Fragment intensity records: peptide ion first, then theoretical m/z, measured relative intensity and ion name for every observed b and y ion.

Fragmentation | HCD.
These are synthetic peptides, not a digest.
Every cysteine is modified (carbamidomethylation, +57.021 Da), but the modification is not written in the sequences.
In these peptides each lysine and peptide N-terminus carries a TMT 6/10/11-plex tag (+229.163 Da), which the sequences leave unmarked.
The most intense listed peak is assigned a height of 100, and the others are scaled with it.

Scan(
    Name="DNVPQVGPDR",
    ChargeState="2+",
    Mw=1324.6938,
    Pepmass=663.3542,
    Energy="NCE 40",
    productMz=np.array([175.119,290.146,345.197,387.199,444.220,459.240,543.289,558.308,671.347,768.400,783.420,867.468,882.488,981.511]),
    intensity=np.array([100,1,44,8,15,83,9,74,2,25,19,3,4,8]),
    assignment=["y(1)+","y(2)+","b(1)+","y(3)+","y(4)+","b(2)+","y(5)+","b(3)+","y(6)+","y(7)+","b(5)+","y(8)+","b(6)+","y(9)+"]
)

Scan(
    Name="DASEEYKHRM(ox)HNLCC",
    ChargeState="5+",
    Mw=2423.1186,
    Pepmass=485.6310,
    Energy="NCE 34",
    productMz=np.array([179.048,339.079,345.197,416.234,503.266,525.616,574.628,620.314,632.309,641.340,658.328,709.869,761.352]),
    intensity=np.array([99,9,100,63,29,22,9,23,30,20,26,9,18]),
    assignment=["y(1)+","y(2)+","b(1)+","b(2)+","b(3)+","b(9)+++","b(10)+++","b(11)+++","b(4)+","b(7)++","b(12)+++","b(8)++","b(5)+"]
)

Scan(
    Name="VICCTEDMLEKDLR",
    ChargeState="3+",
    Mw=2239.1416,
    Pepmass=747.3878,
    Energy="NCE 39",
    productMz=np.array([175.119,288.203,329.239,380.748,403.230,442.323,501.811,567.331,602.353,624.845,739.890,760.488,762.384,863.432,889.530,899.920,919.467,956.462,976.980,992.474,1002.615,1033.522,1107.501,1133.655,1248.682]),
    intensity=np.array([20,100,27,2,2,14,1,15,9,2,2,3,3,2,2,3,1,3,12,1,2,2,7,1,1]),
    assignment=["y(1)+","y(2)+","b(1)+","y(4)++","y(3)+","b(2)+","y(6)++","y(7)++","b(3)+","y(8)++","y(10)++","y(4)+","b(4)+","b(5)+","y(5)+","y(12)++","b(11)++","y(13)++","b(12)++","b(6)+","y(6)+","b(13)++","b(7)+","y(7)+","y(8)+"]
)

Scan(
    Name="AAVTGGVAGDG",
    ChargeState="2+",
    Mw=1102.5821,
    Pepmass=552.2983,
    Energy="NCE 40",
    productMz=np.array([191.066,248.088,301.207,319.125,372.244,471.313,572.361,629.382,686.403,785.472,856.509]),
    intensity=np.array([16,4,8,2,20,23,10,14,100,15,2]),
    assignment=["y(2)+","y(3)+","b(1)+","y(4)+","b(2)+","b(3)+","b(4)+","b(5)+","b(6)+","b(7)+","b(8)+"]
)

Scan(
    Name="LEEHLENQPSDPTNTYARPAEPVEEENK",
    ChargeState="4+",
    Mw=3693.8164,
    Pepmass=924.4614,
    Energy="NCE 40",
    productMz=np.array([343.254,369.703,376.276,426.245,472.297,490.319,490.766,547.788,601.339,611.817,619.361,738.398,748.404,761.373,763.904,799.423,851.482,860.423,877.446,880.954,931.478,976.515,980.525,988.500,1039.024,1073.568,1087.550,1094.568,1188.579,1202.610,1222.627,1237.106,1370.700]),
    intensity=np.array([9,80,13,15,27,13,21,17,100,5,9,59,7,1,1,1,11,2,7,2,3,2,8,3,2,16,26,6,2,1,2,2,7]),
    assignment=["b(1)+","b(4)++","y(1)+","b(5)++","b(2)+","y(2)+","b(6)++","b(7)++","b(3)+","b(8)++","y(3)+","b(4)+","y(4)+","b(11)++","y(11)++","y(12)++","b(5)+","b(13)++","y(5)+","y(13)++","y(14)++","y(6)+","b(6)+","y(15)++","y(16)++","y(7)+","y(17)++","b(7)+","y(19)++","y(8)+","b(8)+","y(20)++","y(10)+"]
)